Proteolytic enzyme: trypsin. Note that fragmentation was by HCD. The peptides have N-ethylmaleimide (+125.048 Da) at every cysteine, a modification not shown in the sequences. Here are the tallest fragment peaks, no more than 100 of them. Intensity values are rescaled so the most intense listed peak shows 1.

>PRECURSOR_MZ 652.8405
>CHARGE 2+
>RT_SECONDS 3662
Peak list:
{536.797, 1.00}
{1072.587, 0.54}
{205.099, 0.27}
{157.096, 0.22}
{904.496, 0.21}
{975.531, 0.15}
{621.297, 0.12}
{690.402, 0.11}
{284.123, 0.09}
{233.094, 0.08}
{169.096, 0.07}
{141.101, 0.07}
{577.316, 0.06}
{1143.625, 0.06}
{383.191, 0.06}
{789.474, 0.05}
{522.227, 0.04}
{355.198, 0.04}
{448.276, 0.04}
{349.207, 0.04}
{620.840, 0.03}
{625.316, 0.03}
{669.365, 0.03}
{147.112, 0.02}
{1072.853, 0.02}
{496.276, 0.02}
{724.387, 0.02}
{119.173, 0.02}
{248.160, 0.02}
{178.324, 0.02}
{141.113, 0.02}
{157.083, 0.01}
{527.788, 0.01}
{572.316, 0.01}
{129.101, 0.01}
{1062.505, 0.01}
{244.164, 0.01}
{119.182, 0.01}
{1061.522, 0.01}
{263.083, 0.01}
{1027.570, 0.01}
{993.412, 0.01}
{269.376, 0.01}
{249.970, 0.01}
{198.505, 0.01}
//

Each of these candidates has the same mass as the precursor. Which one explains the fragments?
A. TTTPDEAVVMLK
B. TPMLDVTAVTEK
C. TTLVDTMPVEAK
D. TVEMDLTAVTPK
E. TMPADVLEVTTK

E. Count the b and y ions that match: 2 for A, 2 for B, 1 for C, 4 for D and 12 for E.

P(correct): 99%
Ion assignments:
- y1-H2O, 129.10
- int(PA-CO), 141.10
- y1, 147.11
- int(PA), 169.10
- a2, 205.10
- b2, 233.09
- y2, 248.16
- int(PAD), 284.12
- y3, 349.21
- int(PADV), 383.19
- y4, 448.28
- int(PADVL), 496.28
- y10-H2O^2, 527.79
- y10^2, 536.80
- y5, 577.32
- int(PADVLE), 625.32
- y6, 690.40
- y7, 789.47
- y8, 904.50
- y9, 975.53
- y10, 1072.59